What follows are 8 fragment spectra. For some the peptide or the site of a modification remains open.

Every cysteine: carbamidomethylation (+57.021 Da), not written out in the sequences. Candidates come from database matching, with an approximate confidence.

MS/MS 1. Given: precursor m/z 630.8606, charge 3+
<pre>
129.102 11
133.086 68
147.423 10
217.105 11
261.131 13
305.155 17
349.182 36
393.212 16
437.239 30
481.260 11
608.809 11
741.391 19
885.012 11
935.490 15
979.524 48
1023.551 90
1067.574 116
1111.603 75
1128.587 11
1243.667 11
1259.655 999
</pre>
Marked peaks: none made
Potential peptides: no peptide assigned
Measured neutral mass: 1889.560 Da

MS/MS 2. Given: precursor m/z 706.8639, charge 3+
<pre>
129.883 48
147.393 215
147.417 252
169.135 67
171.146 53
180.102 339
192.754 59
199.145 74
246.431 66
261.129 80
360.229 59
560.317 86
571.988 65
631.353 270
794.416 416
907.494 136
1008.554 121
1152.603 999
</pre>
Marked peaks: none made
Potential peptides: unidentified
Measured neutral mass: 2117.570 Da

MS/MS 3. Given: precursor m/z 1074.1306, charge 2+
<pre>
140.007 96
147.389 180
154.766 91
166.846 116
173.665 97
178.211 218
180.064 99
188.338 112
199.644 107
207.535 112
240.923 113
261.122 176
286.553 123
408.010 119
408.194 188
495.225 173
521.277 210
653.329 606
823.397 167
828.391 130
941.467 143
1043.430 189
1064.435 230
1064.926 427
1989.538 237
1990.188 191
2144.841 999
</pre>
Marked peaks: none made
Potential peptides: unknown
Measured neutral mass: 2146.247 Da

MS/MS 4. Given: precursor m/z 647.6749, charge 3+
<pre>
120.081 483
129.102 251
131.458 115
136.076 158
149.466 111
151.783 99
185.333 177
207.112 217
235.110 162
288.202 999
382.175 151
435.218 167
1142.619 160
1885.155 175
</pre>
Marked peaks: 288.202 y(2) +LR; 235.110 b(2) +AY; 382.175 b(3) +F; 207.112 a(2); 120.081 immonium F; 136.076 immonium Y
Potential peptides: {"AYFAHNFPHIQIVDLR": 0.55, "another sequence or form": 0.45}
Measured neutral mass: 1940.003 Da

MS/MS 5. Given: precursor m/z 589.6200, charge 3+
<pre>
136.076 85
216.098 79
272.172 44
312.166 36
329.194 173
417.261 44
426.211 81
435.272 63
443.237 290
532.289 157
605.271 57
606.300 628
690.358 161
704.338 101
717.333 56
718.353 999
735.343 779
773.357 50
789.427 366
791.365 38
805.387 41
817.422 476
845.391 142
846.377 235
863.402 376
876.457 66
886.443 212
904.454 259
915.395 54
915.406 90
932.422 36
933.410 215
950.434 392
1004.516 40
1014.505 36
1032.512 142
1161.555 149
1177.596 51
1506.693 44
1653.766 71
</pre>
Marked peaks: none made
Potential peptides: no confident match
Measured neutral mass: 1765.838 Da

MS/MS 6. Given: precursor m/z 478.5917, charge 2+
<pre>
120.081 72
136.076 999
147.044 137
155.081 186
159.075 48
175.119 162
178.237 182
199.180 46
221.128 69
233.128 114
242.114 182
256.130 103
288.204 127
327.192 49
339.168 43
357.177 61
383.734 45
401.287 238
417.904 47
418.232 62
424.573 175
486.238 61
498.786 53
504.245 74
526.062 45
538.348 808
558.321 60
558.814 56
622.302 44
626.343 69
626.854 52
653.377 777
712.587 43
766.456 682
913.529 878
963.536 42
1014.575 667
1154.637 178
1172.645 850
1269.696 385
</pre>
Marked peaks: none made
Potential peptides: unassigned
Measured neutral mass: 955.169 Da

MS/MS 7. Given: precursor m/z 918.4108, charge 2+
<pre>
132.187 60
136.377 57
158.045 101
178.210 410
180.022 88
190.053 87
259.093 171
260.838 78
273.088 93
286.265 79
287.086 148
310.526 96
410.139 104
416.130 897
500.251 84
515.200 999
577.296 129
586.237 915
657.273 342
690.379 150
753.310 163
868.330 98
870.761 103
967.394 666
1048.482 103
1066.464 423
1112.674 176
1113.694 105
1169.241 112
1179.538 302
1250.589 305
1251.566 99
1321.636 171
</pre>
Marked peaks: none made
Potential peptides: unknown
Measured neutral mass: 1834.807 Da

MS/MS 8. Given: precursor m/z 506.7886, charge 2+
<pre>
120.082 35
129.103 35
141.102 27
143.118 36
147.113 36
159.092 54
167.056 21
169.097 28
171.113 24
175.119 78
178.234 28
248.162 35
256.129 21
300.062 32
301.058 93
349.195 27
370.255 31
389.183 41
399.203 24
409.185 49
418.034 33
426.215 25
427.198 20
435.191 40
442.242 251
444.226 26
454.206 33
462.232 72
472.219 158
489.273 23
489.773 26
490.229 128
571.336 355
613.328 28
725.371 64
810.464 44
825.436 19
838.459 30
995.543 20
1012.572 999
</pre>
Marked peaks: 175.119 y(1) +R; 571.336 y(4) +PWI; 171.113 b(2) +GL; 442.242 b(4) +RD; 725.371 b(6) +PW; 838.459 b(7) +I; 825.436 y(6)-NH3; 143.118 a(2); 810.464 a(7); 1012.572 p; 159.092 immonium W
Potential peptides: {"GLRDPWIR": 0.60, "another sequence or form": 0.40}
Measured neutral mass: 1011.563 Da

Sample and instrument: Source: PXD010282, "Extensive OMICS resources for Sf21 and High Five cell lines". Organisms in this study: Spodoptera frugiperda and Trichoplusia ni. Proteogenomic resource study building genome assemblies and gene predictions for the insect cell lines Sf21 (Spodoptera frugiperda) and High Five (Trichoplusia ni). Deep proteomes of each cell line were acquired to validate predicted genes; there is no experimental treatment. The peptides come from proteins digested with trypsin. Where isotope peaks gave a fragment's charge, it was converted to its singly charged m/z.